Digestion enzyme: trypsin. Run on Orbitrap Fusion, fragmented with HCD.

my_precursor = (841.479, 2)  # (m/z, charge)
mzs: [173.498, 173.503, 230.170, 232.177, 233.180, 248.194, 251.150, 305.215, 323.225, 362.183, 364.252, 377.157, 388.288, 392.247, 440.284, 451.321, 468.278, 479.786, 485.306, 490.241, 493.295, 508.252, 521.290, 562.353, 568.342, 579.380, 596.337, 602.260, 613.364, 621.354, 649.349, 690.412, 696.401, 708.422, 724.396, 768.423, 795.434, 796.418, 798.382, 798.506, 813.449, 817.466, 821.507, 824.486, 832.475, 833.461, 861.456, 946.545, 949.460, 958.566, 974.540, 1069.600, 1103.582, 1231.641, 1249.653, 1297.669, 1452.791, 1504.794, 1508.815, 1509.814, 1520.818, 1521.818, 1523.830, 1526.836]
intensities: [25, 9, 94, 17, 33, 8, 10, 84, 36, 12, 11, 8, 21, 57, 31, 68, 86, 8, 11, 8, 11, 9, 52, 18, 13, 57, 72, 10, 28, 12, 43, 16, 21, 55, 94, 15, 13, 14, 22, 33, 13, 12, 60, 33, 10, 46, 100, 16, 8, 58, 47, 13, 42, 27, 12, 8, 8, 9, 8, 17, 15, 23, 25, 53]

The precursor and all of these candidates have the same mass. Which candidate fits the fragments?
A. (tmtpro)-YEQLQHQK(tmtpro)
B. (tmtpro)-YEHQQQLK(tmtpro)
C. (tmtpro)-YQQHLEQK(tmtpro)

C, sequence (tmtpro)-YQQHLEQK(tmtpro). Matched b and y ions by option: 5 for A, 3 for B and 13 for C.

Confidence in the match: very high
Peak assignments: 451.321 [y1]; 579.380 [y2]; 708.422 [y3]; 821.507 [y4]; 958.566 [y5]; 479.786 [y5++]; 468.278 [b1]; 596.337 [b2]; 724.396 [b3]; 861.456 [b4]; 974.540 [b5]; 1103.582 [b6]; 1231.641 [b7]; 562.353 [y2-NH3]; 690.412 [y3-H2O]; 1069.600 [y6-NH3]; 440.284 [a1]; 568.342 [a2]; 696.401 [a3]; 833.461 [a4]; 946.545 [a5]; 832.475 [precursor-H2O++]; 251.150 [internal HL]; 508.252 [internal QHLE]; 305.215 [intact tag]